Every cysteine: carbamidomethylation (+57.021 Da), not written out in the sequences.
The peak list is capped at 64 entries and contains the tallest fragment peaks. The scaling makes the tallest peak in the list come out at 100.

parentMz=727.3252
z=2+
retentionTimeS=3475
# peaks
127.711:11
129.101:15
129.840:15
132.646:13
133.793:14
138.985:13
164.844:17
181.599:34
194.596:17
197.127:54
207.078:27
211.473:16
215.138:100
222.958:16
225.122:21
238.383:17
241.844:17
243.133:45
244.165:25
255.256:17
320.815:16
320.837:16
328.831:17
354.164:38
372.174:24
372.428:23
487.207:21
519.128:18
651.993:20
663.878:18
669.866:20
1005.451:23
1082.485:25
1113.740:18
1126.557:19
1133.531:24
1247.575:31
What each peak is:
207.078,y2
215.138,a2
225.122,b2-H2O
243.133,b2
354.164,b3-H2O
372.174,b3
1082.485,y9
1133.531,b9
1247.575,b10
Best candidate: EIELEDKFENMG, probability 70%; or none of these, probability 30%
Precursor neutral mass: 1452.636 Da

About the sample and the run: Enzymatic digestion was performed using trypsin. The spectra come from Orbitrap Fusion Lumos, and fragmentation was by HCD.